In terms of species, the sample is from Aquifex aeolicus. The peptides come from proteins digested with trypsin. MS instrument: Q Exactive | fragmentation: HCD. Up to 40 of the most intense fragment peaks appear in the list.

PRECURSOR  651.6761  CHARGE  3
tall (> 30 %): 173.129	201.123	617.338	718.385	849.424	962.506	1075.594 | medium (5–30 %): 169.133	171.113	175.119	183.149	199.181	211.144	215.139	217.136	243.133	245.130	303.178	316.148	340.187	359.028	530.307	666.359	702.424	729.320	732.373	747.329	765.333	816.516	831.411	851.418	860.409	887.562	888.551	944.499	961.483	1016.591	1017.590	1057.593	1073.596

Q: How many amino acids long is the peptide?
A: The peptide is 18 residues long.

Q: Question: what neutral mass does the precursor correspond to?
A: Computed: 1952.006 Da. Method: (m/z − 1.00728) × 3.

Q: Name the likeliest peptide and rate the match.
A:
  TVDFSNTIIIMTSNLGAR 0.99

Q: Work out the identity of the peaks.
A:
  175.119 y1
  303.178 y3
  530.307 y5
  617.338 y6
  718.385 y7
  849.424 y8
  962.506 y9
  1075.594 y10
  201.123 b2
  316.148 b3
  831.411 y8-H2O
  944.499 y9-H2O
  747.329 b7-H2O
  860.409 b8-H2O
  173.129 a2
  171.113 internal-LG
  215.139 internal-TI
  217.136 internal-IM-CO
  245.130 internal-IM